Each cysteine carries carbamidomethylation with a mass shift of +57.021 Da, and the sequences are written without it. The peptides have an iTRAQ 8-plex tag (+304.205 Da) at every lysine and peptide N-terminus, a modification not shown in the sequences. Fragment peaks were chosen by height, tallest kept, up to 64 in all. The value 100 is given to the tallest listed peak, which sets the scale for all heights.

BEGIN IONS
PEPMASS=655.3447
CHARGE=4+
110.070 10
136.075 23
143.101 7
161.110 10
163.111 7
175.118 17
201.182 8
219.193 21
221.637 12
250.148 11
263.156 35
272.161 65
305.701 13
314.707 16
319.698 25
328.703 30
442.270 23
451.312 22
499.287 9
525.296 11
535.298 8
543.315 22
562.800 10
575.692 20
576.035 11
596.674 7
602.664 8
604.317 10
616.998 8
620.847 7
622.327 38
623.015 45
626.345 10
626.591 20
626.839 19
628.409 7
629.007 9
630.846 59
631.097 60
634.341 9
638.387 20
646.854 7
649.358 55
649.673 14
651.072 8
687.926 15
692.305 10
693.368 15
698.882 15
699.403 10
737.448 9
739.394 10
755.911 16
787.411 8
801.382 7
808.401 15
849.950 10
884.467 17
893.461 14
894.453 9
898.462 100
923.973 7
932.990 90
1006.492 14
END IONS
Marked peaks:
mz,ion
175.118,y1
535.298,y5
622.327,y6
693.368,y7
808.401,y8
620.847,y9++
649.358,y10++
698.882,y11++
755.911,y12++
849.950,y14++
442.270,b1
221.637,b1++
543.315,b2
272.161,b2++
328.703,b3++
604.317,b11+++
884.467,y15-H3PO4++
932.990,y16-H3PO4++
263.156,b2-H2O++
638.387,b3-H2O
319.698,b3-H2O++
562.800,b8-H3PO4++
628.409,a3
630.846,parent-H3PO4++++
110.070,Imm-H
631.097,parent-H3PO4++++ isotope
Top hit: HTLPS[+79.9663]STNVGKDASAAFAR
Estimated confidence: 60%
Alternatives: HTLPSS[+79.9663]TNVGKDASAAFAR (25%); HTLPSST[+79.9663]NVGKDASAAFAR (10%)
Too few site-determining ions to place the modification firmly.

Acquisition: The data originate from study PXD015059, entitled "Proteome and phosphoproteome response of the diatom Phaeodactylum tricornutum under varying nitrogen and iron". Sample origin: Phaeodactylum tricornutum. The mass spectrometer used for acquisition was LTQ Orbitrap Velos.